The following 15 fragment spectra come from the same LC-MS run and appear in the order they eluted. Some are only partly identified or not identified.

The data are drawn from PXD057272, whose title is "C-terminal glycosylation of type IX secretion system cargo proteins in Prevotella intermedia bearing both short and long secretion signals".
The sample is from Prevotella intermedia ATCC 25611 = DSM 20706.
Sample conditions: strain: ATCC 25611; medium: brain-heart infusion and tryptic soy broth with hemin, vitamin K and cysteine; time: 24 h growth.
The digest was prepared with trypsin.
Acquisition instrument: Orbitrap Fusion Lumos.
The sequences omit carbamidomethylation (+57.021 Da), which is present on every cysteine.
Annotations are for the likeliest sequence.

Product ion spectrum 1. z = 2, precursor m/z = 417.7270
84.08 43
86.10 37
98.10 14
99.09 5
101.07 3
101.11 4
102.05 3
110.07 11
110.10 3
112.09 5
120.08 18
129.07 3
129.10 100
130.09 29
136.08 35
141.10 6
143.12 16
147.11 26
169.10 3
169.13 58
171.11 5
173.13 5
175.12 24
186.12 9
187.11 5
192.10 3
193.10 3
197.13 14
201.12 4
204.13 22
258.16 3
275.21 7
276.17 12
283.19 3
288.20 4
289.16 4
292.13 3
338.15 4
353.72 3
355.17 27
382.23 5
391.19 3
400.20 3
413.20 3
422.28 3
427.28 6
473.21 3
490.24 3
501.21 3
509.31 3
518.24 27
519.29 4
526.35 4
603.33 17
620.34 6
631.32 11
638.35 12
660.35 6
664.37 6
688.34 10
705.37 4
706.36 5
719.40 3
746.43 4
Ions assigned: {"immonium K-NH3": 84.08, "immonium L/I": 86.10, "immonium K": 101.11, "immonium R-NH3": 112.09, "y1-H2O": 129.10, "y1-NH3": 130.09, "immonium Y": 136.08, "y1": 147.11, "y2-H2O": 186.12, "y2-NH3": 187.11, "y2": 204.13, "b3-NH3": 338.15, "b3": 355.17, "a4": 490.24, "b4-NH3": 501.21, "b4": 518.24, "a5": 603.33, "b5": 631.32, "a6": 660.35, "b6": 688.34}
Proposed peptides:
* [Delta:H(2)C(2)]-RGDYLGK	0.80

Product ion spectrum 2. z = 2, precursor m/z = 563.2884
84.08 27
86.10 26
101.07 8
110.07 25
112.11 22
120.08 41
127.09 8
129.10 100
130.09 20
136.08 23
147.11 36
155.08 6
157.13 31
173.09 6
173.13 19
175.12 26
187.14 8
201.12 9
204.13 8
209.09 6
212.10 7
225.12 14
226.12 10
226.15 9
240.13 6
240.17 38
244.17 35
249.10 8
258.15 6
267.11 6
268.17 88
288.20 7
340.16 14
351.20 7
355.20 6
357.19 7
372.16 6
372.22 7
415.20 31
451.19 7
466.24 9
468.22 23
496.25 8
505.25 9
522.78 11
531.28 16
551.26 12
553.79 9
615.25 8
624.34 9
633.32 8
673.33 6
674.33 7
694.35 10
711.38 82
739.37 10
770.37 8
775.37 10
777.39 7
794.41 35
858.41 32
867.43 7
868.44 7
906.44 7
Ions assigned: {"immonium K-NH3": 84.08, "immonium L/I": 86.10, "immonium Q": 101.07, "a1": 112.11, "y1-H2O": 129.10, "y1-NH3": 130.09, "y1": 147.11, "y2-H2O": 226.15, "a2": 240.17, "y2": 244.17, "b2": 268.17, "int. PNQ": 340.16, "b3-CH4SO": 351.20, "y3-NH3": 355.20, "y3": 372.22, "b3": 415.20, "int. PNQQ": 468.22, "y6-NH3": 694.35, "y6": 711.38, "y7-CH4SO": 794.41, "y7": 858.41}
Proposed peptides:
* [Delta:H(2)C(2)]-IQM[Oxidation]PNQQPK	0.90
Modifications: an acetaldehyde adduct on the N-terminus and oxidation on M3; Precursor error: -2.3 ppm; Backbone bonds with an ion: 5 of 8

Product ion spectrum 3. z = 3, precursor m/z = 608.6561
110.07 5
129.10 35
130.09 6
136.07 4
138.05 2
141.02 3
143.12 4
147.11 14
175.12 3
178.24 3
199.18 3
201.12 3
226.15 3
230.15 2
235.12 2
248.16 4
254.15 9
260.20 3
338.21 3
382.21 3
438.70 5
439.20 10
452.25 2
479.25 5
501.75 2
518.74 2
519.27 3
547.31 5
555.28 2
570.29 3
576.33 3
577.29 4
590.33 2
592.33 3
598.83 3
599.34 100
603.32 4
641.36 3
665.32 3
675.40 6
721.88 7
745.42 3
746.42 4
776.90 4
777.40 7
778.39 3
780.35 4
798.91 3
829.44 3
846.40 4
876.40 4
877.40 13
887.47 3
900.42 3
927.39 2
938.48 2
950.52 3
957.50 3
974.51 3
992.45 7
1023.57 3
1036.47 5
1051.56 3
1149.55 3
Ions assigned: {"immonium H": 110.07, "y1-H2O": 129.10, "y1-NH3": 130.09, "y1": 147.11, "a2": 226.15, "y2-H2O": 230.15, "y2": 248.16, "b2": 254.15, "y6^2": 338.21, "b3": 382.21, "b9^2": 518.74, "b4": 519.27, "y5": 547.31, "y6": 675.40, "y13^2": 721.88, "y14-H2O^2": 776.90, "y14-NH3^2": 777.40, "b7": 778.39, "b9": 1036.47, "b10": 1149.55}
Proposed peptides:
* [Delta:H(2)C(2)]-VQQHGTTEEIKVEATK	0.85
Modifications: an acetaldehyde adduct on the N-terminus; Precursor error: +2.2 ppm; Backbone bonds with an ion: 9 of 15

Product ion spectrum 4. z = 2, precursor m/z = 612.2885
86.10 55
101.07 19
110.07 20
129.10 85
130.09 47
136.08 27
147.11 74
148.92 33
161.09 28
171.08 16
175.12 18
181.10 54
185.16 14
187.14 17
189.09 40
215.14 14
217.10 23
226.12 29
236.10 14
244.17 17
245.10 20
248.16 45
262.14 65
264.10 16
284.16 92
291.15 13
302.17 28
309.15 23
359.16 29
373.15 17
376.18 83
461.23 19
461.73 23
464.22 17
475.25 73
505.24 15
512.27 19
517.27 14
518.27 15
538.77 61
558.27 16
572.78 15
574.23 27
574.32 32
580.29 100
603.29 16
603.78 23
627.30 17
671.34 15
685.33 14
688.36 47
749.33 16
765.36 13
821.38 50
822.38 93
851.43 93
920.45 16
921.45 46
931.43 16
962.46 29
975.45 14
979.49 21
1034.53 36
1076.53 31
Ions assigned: none made
Proposed peptides: none found

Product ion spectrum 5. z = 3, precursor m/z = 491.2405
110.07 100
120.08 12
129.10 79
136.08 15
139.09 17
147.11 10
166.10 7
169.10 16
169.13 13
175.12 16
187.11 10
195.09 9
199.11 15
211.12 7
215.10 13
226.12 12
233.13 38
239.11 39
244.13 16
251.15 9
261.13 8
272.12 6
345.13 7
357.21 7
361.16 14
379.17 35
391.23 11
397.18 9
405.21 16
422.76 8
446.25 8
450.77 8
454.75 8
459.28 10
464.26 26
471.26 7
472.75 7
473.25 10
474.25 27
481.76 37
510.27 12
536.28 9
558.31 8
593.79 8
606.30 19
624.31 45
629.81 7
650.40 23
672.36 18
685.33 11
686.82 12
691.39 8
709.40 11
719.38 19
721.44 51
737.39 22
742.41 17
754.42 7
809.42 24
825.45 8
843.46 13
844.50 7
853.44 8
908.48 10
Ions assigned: {"immonium H": 110.07, "immonium F": 120.08, "immonium Y": 136.08, "y1": 175.12, "a2": 187.11, "b2": 215.10, "y6^2": 405.21, "y7^2": 454.75, "y8^2": 536.28, "y4": 558.31, "y9^2": 593.79, "y5": 672.36, "y11^2": 686.82, "y6": 809.42, "y7": 908.48}
Proposed peptides:
* VDAN[Deamidated]YVHNHVFR	0.99
Modifications: deamidation on N4; Elemental formula: C66H94N20O19; Precursor error: -0.5 ppm; Backbone bonds with an ion: 9 of 11

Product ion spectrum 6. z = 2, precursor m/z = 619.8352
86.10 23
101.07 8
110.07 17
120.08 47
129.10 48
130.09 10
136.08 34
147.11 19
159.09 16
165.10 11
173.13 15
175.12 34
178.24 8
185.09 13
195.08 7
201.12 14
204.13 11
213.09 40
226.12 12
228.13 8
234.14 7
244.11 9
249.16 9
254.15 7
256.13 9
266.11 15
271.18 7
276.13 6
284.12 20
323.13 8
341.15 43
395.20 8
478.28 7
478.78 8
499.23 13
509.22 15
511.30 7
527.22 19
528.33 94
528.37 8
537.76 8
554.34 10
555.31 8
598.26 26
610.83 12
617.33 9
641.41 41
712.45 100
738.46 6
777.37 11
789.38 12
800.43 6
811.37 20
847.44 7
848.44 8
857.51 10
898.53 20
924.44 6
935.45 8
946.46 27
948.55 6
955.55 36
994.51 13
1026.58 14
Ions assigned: {"immonium L/I": 86.10, "immonium Q": 101.07, "immonium W": 159.09, "y1": 175.12, "a2": 185.09, "b2-H2O": 195.08, "b2": 213.09, "int. PQ": 226.12, "int. GW": 244.11, "a3": 256.13, "b3-H2O": 266.11, "b3": 284.12, "b4-H2O": 323.13, "b4": 341.15, "y8^2": 478.28, "y8^2+i": 478.78, "a5": 499.23, "b5-H2O": 509.22, "y4-NH3": 511.30, "b5": 527.22, "y4": 528.33, "b6": 598.26, "prec-H2O^2": 610.83, "y5": 641.41, "y6": 712.45, "y7": 898.53, "y8": 955.55, "y9": 1026.58}
Proposed peptides:
* [Delta:H(2)C(2)]-EGAGWALPQKR	0.55

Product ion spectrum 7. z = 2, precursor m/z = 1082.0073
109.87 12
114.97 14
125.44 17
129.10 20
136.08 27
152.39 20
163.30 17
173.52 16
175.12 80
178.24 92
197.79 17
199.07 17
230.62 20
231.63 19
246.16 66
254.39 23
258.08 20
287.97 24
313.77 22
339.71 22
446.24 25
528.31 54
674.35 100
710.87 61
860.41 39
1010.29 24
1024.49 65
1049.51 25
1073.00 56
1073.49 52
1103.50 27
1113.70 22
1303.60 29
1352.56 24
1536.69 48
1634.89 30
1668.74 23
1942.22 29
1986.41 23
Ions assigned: {"y1": 175.12, "y2": 246.16, "y4": 446.24, "y6": 674.35, "y8": 860.41, "y18^2": 1024.49, "prec-H2O^2": 1073.00, "prec-NH3^2": 1073.49, "b11": 1303.60, "y14": 1536.69}
Proposed peptides:
* DQQVRP[Oxidation]SM[Oxidation]ITDADVEAEAR	0.35

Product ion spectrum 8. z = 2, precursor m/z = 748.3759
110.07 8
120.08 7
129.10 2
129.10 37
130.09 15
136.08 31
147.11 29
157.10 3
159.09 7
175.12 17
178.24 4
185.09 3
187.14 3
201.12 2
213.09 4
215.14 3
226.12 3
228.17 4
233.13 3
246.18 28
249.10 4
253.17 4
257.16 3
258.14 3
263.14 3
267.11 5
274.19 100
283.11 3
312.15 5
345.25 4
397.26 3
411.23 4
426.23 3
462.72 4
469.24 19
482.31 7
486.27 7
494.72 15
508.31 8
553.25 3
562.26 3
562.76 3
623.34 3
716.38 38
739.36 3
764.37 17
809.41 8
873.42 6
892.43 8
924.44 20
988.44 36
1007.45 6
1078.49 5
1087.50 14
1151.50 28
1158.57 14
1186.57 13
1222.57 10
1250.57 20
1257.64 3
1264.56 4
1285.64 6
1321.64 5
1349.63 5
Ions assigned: {"y1-H2O": 129.10, "y1-NH3": 130.09, "immonium Y": 136.08, "y1": 147.11, "y2-H2O": 228.17, "y2": 246.18, "y3": 345.25, "b3": 411.23, "b8^2": 494.72, "y4": 508.31, "y5": 623.34, "prec-CH4SO^2": 716.38, "prec-H2O^2": 739.36, "b7-CH4SO": 809.41, "b7": 873.42, "b8-CH4SO": 924.44, "b8": 988.44, "b9-CH4SO": 1087.50, "b9": 1151.50, "b10-CH4SO": 1186.57, "a10": 1222.57, "b10": 1250.57, "b11-CH4SO": 1285.64, "a11": 1321.64, "b11": 1349.63}
Proposed peptides:
* [Delta:H(2)C(2)]-IRDVM[Oxidation]TDDYVVK	0.35

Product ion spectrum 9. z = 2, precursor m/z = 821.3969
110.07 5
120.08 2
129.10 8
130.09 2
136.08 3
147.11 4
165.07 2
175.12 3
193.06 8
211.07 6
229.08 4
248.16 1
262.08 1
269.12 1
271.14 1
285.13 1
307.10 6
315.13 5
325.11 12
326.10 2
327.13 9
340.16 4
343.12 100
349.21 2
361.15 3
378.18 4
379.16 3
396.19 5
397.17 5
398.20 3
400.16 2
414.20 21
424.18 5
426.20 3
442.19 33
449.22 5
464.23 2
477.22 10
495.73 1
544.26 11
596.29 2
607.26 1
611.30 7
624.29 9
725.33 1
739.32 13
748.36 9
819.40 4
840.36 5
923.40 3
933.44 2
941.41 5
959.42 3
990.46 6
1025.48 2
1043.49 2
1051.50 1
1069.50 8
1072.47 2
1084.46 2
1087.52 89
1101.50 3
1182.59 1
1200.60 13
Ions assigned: {"immonium H": 110.07, "immonium F": 120.08, "y1-H2O": 129.10, "y1-NH3": 130.09, "y1": 147.11, "b2-H2O": 211.07, "b2": 229.08, "y2": 248.16, "int. PGN": 269.12, "int. GNV": 271.14, "int. HF": 285.13, "a3": 315.13, "b3-H2O": 325.11, "b3-NH3": 326.10, "int. PGNA": 340.16, "b3": 343.12, "y3": 349.21, "int. HFD": 400.16, "a4": 414.20, "b4-H2O": 424.18, "b4": 442.19, "y4": 464.23, "int. PGNAH": 477.22, "y9^2": 495.73, "y10^2": 544.26, "y5": 611.30, "int. PGNAHF": 624.29, "y6": 748.36, "y7": 819.40, "y8": 933.44, "y9": 990.46, "y10-H2O": 1069.50, "y10": 1087.52, "y11-H2O": 1182.59, "y11": 1200.60}
Proposed peptides:
* [Acetyl]-EGNVIPGNAHFDTTK	0.85
Modifications: acetylation on the N-terminus; Elemental formula: C71H108N20O25; Precursor error: -0.1 ppm; Backbone bonds with an ion: 13 of 14

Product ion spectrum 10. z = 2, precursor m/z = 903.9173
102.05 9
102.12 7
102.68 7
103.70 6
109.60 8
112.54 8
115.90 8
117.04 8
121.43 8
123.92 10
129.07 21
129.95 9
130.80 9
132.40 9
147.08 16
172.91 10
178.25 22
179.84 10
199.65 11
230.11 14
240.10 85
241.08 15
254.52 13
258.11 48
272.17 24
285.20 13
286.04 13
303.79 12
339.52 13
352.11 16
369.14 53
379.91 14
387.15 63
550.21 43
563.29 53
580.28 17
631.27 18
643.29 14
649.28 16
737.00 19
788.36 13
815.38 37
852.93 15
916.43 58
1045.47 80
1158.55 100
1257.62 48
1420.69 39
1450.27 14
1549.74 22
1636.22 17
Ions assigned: {"a1": 102.05, "a2": 230.11, "b2-H2O": 240.10, "b2-NH3": 241.08, "b2": 258.11, "y2": 272.17, "b3-H2O": 369.14, "b3": 387.15, "b4": 550.21, "y4": 563.29, "b5-H2O": 631.27, "b5": 649.28, "y6": 815.38, "y7": 916.43, "y8": 1045.47, "y9": 1158.55, "y10": 1257.62, "y11": 1420.69, "y12": 1549.74}
Proposed peptides:
* [Acetyl]-SQEYVIETHDQYPR	0.80

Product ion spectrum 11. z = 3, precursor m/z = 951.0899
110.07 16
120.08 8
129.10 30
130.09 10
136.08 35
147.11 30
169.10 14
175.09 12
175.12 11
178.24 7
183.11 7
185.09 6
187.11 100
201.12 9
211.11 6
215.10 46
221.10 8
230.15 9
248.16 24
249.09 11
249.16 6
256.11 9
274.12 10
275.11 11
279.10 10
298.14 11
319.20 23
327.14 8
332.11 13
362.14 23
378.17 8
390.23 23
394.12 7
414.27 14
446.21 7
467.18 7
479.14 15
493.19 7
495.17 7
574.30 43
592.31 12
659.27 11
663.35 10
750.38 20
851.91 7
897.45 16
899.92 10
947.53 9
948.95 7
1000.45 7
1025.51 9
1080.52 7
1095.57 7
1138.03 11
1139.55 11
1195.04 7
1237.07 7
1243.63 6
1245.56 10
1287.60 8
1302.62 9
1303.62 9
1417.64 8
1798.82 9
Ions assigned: {"immonium H": 110.07, "immonium F": 120.08, "y1-H2O": 129.10, "y1-NH3": 130.09, "immonium Y": 136.08, "y1": 147.11, "a2": 187.11, "b2": 215.10, "int. M[Oxidation]T-CO": 221.10, "y2-H2O": 230.15, "y2": 248.16, "int. M[Oxidation]T": 249.09, "int. AW[Oxidation]": 274.12, "int. DY": 279.10, "b3-CH4SO": 298.14, "y3": 319.20, "int. TDD": 332.11, "b3": 362.14, "int. DYV": 378.17, "y4": 390.23, "int. DDY": 394.12, "int. W[Oxidation]AAT": 446.21, "int. M[Oxidation]TDD": 479.14, "int. DDYV": 493.19, "int. TDDY": 495.17, "y5-H2O": 574.30, "y5": 592.31, "y6": 663.35, "y7": 750.38, "y8": 897.45, "y16^2": 948.95, "y9": 1025.51, "y10": 1139.55, "y20^2": 1195.04, "y21^2": 1245.56, "y11": 1302.62, "y11+i": 1303.62, "y12": 1417.64}
Proposed peptides:
* DVM[Oxidation]TDDYVVKDHDYNQFSAW[Oxidation]AATK	0.90
Modifications: oxidation on M3 and oxidation on W20; Elemental formula: C125H179N31O44S; Precursor error: +1.3 ppm; Backbone bonds with an ion: 16 of 23

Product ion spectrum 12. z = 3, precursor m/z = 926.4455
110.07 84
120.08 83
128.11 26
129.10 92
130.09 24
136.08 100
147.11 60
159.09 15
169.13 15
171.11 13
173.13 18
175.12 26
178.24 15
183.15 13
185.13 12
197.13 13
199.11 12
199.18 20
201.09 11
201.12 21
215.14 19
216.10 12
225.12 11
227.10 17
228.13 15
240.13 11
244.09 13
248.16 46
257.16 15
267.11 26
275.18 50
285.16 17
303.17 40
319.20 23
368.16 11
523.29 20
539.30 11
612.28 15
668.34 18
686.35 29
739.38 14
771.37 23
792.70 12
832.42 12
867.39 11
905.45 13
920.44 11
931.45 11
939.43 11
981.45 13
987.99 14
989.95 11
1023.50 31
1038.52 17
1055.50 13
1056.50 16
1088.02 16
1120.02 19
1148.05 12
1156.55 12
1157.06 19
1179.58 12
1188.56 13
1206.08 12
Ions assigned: {"immonium H": 110.07, "immonium F": 120.08, "a1": 128.11, "y1-H2O": 129.10, "y1-NH3": 130.09, "immonium Y": 136.08, "y1": 147.11, "int. AI": 185.13, "int. TL-H2O": 197.13, "int. EA": 201.09, "int. TL": 215.14, "int. TGG": 216.10, "y4-NH3^2": 225.12, "y2": 248.16, "int. HE": 267.11, "a2": 275.18, "b2-H2O": 285.16, "b2": 303.17, "y3": 319.20, "int. YGF": 368.16, "y5": 523.29, "b4": 539.30, "b5": 668.34, "y6": 686.35, "b6": 739.38, "y21^3": 792.70, "prec-H2O^3": 920.44, "b16^2": 939.43, "b17-NH3^2": 981.45, "b17^2": 989.95, "y19-CH4SO^2": 1023.50, "y19^2": 1055.50, "y20-CH4SO^2": 1088.02, "y20^2": 1120.02, "b20^2": 1156.55, "y21^2": 1188.56}
Proposed peptides:
* [Acetyl]-LFVHEAIM[Oxidation]TGGRDDNYTLYGFATK	0.80

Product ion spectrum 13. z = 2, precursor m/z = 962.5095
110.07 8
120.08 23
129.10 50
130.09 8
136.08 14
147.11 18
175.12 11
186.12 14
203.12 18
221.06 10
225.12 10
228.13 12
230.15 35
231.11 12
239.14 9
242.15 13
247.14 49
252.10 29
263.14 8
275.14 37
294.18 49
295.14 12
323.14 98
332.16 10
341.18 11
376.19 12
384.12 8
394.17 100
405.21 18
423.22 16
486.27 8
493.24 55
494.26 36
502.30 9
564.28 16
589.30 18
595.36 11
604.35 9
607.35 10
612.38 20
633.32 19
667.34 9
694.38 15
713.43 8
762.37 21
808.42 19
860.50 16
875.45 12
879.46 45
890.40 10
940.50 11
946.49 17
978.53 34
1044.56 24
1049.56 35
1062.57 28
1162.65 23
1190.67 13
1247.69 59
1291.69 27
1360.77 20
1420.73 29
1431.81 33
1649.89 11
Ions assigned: {"immonium F": 120.08, "y1-H2O": 129.10, "y1-NH3": 130.09, "y1": 147.11, "int. TK": 230.15, "int. AVA": 242.15, "a2": 247.14, "b2": 275.14, "y2": 294.18, "b3": 376.19, "y3-H2O": 405.21, "y3": 423.22, "b4-H2O": 486.27, "y4": 494.26, "y5": 607.35, "b5": 633.32, "y6": 694.38, "b6": 762.37, "y7": 808.42, "b7": 875.45, "y8": 879.46, "b8": 946.49, "y9": 978.53, "y10": 1049.56, "y11": 1162.65, "y12": 1291.69, "y13": 1420.73}
Proposed peptides:
* [Delta:H(2)C(2)]-TFTKEELAVANSIAEFK	0.80

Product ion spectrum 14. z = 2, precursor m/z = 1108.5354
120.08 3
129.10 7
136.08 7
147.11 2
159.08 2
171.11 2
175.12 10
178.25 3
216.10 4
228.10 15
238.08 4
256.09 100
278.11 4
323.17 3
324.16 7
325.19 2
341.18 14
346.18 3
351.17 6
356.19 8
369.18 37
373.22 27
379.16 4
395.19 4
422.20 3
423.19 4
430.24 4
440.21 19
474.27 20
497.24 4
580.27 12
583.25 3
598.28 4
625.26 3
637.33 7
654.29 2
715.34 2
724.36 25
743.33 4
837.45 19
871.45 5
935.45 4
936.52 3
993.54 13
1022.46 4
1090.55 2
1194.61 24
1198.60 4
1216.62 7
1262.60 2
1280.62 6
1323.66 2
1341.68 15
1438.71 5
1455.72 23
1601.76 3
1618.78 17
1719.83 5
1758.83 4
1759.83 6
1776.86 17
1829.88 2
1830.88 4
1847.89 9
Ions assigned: {"immonium F": 120.08, "immonium Y": 136.08, "int. GT": 159.08, "y1": 175.12, "a2": 228.10, "b2-H2O": 238.08, "b2": 256.09, "int. YN": 278.11, "a3": 341.18, "b3-H2O": 351.17, "y3-NH3": 356.19, "b3": 369.18, "y3": 373.22, "int. TYN": 379.16, "b4-H2O": 422.20, "b4-NH3": 423.19, "b4": 440.21, "y4": 474.27, "b5": 497.24, "b6-H2O": 580.27, "b6": 598.28, "y5": 637.33, "y6": 724.36, "b7-H2O": 743.33, "y7": 837.45, "y8": 936.52, "y9": 993.54, "b9": 1022.46, "y10-NH3": 1090.55, "y11": 1194.61, "y12-H2O": 1323.66, "y12": 1341.68, "y13-NH3": 1438.71, "y13": 1455.72, "y14-NH3": 1601.76, "y14": 1618.78, "y15": 1719.83, "y16-H2O": 1758.83, "y16-NH3": 1759.83, "y16": 1776.86, "y17-H2O": 1829.88, "y17-NH3": 1830.88, "y17": 1847.89}
Proposed peptides:
* [Delta:H(2)C(2)]-DNIAGTYNFSNGVLSYTPTR	0.85
Modifications: an acetaldehyde adduct on the N-terminus; Precursor error: +0.8 ppm; Backbone bonds with an ion: 16 of 19

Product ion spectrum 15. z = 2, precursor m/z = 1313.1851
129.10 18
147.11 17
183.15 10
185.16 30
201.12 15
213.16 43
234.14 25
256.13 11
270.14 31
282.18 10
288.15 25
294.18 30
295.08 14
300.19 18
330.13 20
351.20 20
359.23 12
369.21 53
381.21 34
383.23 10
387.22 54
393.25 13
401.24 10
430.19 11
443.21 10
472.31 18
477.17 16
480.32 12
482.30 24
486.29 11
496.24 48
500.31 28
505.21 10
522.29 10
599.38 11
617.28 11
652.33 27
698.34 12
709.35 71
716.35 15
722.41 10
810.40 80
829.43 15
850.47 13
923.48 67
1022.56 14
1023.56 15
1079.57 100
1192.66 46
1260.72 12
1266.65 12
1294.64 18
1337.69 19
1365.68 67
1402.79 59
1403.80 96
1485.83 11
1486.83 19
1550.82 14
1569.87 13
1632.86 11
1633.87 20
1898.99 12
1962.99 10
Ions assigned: {"y1-H2O": 129.10, "y1": 147.11, "a2": 185.16, "int. SL": 201.12, "b2": 213.16, "y2": 234.14, "int. SSL-H2O": 270.14, "b3-H2O": 282.18, "int. SSL": 288.15, "b3": 300.19, "int. VDD": 330.13, "a4": 359.23, "b4-H2O": 369.21, "y3": 381.21, "b4": 387.22, "int. LVDD": 443.21, "a5": 472.31, "b5-H2O": 482.30, "y4": 496.24, "b5": 500.31, "b6": 599.38, "y6": 652.33, "y7": 709.35, "y8": 810.40, "b8": 829.43, "y9": 923.48}
Proposed peptides:
* IVSSLVDDVMMPIIGMLTGGVDFSK at M+1	0.90
Modifications: none; Elemental formula: C116H194N26O36S3; Backbone bonds with an ion: 14 of 24